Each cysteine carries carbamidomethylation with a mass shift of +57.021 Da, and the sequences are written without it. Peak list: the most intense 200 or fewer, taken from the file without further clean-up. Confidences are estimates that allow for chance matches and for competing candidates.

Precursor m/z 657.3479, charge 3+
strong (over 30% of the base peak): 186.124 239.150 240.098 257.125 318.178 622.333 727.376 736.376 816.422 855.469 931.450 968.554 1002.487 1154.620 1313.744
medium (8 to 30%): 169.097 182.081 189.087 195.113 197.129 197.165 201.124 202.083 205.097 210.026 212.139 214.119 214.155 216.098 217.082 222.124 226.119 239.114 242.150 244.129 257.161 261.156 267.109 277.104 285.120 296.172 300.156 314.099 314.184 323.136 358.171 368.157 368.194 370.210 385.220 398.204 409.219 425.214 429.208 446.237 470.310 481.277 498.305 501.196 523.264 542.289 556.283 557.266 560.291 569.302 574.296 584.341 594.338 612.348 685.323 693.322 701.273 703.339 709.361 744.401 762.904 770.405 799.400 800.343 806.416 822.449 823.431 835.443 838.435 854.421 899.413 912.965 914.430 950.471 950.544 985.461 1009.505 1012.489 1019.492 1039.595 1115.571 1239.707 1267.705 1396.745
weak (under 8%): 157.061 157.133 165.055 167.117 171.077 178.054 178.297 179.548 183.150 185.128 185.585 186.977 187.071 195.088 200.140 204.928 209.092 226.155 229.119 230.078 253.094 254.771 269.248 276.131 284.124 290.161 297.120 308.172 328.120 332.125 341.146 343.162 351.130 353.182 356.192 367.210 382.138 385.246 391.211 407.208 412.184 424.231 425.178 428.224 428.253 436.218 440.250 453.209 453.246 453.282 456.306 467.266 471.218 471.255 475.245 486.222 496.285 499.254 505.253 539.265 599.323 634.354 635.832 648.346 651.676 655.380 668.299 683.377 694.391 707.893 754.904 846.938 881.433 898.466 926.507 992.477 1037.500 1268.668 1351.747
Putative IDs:
1. KQQINDKLADIEQQGKN (confidence 99%)
Molecular formula: C82H140N26O30
Error: -0.5 ppm
Explained intensity: 51%
Bond coverage: 14 of 16
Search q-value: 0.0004
Protein: Lysosome-Related Organelle protein (lro-1, Q23179)
Observed mass: 1969.022 Da
Residues whose order the peaks leave open: K1-Q2, K16-N17
Ion assignments:
261.156  y2
318.178  y3
446.237  y4
574.296  y5
703.339  y6
816.422  y7
931.450  y8
1002.487  y9
1115.571  y10
622.333  y11++
257.161  b2
385.220  b3
498.305  b4
612.348  b5
727.376  b6
855.469  b7
968.554  b8
1039.595  b9
1154.620  b10
1267.705  b11
634.354  b11++
1396.745  b12
762.904  b13++
244.129  y2-NH3
428.224  y4-H2O
429.208  y4-NH3
557.266  y5-NH3
685.323  y6-H2O
799.400  y7-NH3
914.430  y8-NH3
985.461  y9-NH3
912.965  y16-NH3++
239.150  b2-H2O
367.210  b3-H2O
368.194  b3-NH3
481.277  b4-NH3
594.338  b5-H2O
709.361  b6-H2O
838.435  b7-NH3
950.544  b8-H2O
569.302  b10-NH3++
846.938  b15-NH3++
470.310  a4
1239.707  a11
651.676  precursor-NH3+++
157.133  int(LA-CO)
185.128  int(LA)
186.124  int(GK)
187.071  int(AD)
201.124  int(DI-CO)
202.083  int(ND-CO)
214.155  int(QI-CO)
229.119  int(DI)
230.078  int(ND)
242.150  int(QI)
257.125  int(QQ)
300.156  int(LAD)
314.184  int(QGK)
343.162  int(IND)
356.192  int(QIN)
358.171  int(NDK)
370.210  int(QQI)
428.253  int(DKLA)
471.218  int(QIND)
471.255  int(INDK)
486.222  int(DIEQ)
499.254  int(IEQQ)

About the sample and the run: Sample origin: Caenorhabditis elegans. The sample: strain: syp-4::ha(ie29); gfp::cosa-1(meIs8); genotype: HA-tagged SYP-4, GFP-tagged COSA-1; material: meiotic nuclei from germline; time: young adult (48 hours after L1); medium: peptone-enriched nematode growth medium with E. coli OP50; treatment: bait: anti-HA antibody (SYP-4::HA); extract: anti-HA immunoprecipitation, in-gel digestion. Protease for the digest: chymotrypsin.